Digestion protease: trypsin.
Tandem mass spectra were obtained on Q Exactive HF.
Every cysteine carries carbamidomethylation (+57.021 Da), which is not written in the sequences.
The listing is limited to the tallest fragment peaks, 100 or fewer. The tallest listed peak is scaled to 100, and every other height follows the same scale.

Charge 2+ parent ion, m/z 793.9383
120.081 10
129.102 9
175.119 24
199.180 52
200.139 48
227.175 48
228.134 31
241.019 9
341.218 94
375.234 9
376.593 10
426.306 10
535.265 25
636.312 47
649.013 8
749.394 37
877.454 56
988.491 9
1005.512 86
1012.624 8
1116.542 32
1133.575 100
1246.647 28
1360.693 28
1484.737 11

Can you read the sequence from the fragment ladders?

The precursor sits at m/z 793.9383 with charge 2+, so the neutral mass is 1585.862 Da.

y-ion series, C-terminus onward, starting at 19.018 (water plus a proton):
y1 175.119: +156.101 = R
y3 375.234: +200.115 = a gap that may be L/I + S, or T + V (this step gives no order)
y4 535.265: +160.031 = C(+57.02)
y5 636.312: +101.047 = T
y6 749.394: +113.082 = L/I
y7 877.454: +128.060 = Q
y8 1005.512: +128.058 = Q
y9 1133.575: +128.063 = Q
y10 1246.647: +113.072 = L/I
y11 1360.693: +114.046 = N
Last y -> MH+ (whole peptide): 226.18 = a mass that would fit L/I + L/I

b series, N-terminal end first, starting from the mass of a proton (1.007):
b2 227.175: +226.168 = a mass that would fit L/I + L/I
b3 341.218: +114.043 = N

The steps fix {226.168}NLQQQLTC{200.115}R, where a mass stands for residues that they leave open. Each L may be isoleucine.

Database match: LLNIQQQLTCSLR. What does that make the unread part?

226.168 Da is LL, whose residues add up to 226.168.
200.115 Da is SL, whose residues add up to 200.116.
Whole peptide: calculated 1585.861 Da, measured 1585.862.

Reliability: confident, 99%
Fragment assignments: y9 at 1133.575, b3 at 341.218, y8 at 1005.512, y7 at 877.454, a2 at 199.180, int LN-CO at 200.139, b2 at 227.175, y5 at 636.312, y6 at 749.394, y9-NH3 at 1116.542, int LN at 228.134, y10 at 1246.647, y11 at 1360.693, y4 at 535.265, y1 at 175.119, y8-NH3 at 988.491, y3 at 375.234